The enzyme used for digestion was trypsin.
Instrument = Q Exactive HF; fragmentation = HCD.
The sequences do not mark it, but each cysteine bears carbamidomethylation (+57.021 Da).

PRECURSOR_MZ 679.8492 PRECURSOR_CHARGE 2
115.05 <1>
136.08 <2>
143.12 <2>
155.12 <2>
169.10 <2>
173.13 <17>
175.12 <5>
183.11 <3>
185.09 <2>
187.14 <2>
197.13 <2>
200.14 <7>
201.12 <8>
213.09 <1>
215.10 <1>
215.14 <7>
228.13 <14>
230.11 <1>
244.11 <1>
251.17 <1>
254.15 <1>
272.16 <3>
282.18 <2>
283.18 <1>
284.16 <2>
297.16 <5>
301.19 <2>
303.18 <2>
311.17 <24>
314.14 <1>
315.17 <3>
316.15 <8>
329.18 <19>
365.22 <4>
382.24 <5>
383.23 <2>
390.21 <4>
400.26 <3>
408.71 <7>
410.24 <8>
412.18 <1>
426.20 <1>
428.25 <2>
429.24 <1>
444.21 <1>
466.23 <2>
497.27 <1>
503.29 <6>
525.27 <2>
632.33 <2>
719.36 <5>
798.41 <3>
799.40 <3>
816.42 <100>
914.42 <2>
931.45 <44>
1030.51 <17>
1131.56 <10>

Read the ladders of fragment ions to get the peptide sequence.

The neutral mass of the precursor (m/z 679.8492, 2+) is 1357.684 Da.

The y series is read from the C-terminus and starts from water plus a proton (19.018):
y1 175.12: +156.10 = R
y2 303.18: +128.06 = Q
y3 390.21: +87.03 = S
y4 503.29: +113.08 = L/I
y5 632.33: +129.04 = E
y6 719.36: +87.03 = S
y7 816.42: +97.06 = P
y8 931.45: +115.03 = D
y9 1030.51: +99.06 = V
y10 1131.56: +101.05 = T
Last y -> MH+ (whole peptide): 227.13 = tentatively A + R, or L/I + N, or Q + V, order unknown

The b ions, taken from the N-terminus, build up from a proton (1.007):
b? 115.05: +114.04 = a gap consistent with N, or G + G
b? 228.13: +113.08 = L/I
b? 329.18: +101.05 = T
b? 428.25: +99.07 = V

That gives {114.04}LTVDPSELSQR; these steps do not settle the rest. I and L are not distinguished.

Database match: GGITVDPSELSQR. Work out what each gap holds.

Gap 114.04 -> GG (114.043)
Whole peptide: calculated 1357.684 Da, measured 1357.684.

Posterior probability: 99%
Annotated peaks:
* 115.05 = b2
* 173.13 = internal-TV-CO
* 175.12 = y1
* 183.11 = internal-TV-H2O
* 185.09 = internal-PS
* 187.14 = internal-IT-CO
* 197.13 = internal-IT-H2O
* 200.14 = a3
* 201.12 = internal-TV
* 213.09 = internal-DP
* 215.10 = internal-VD
* 215.14 = internal-IT
* 228.13 = b3
* 254.15 = internal-GIT-H2O
* 272.16 = internal-GIT
* 301.19 = a4
* 303.18 = y2
* 311.17 = b4-H2O
* 314.14 = internal-PSE
* 316.15 = internal-TVD
* 329.18 = b4
* 390.21 = y3
* 400.26 = a5
* 408.71 = y7(2+)
* 410.24 = b5-H2O
* 428.25 = b5
* 466.23 = y8(2+)
* 503.29 = y4
* 525.27 = b6-H2O
* 632.33 = y5
* 719.36 = y6
* 798.41 = y7-H2O
* 799.40 = y7-NH3
* 816.42 = y7
* 914.42 = y8-NH3
* 931.45 = y8
* 1030.51 = y9
* 1131.56 = y10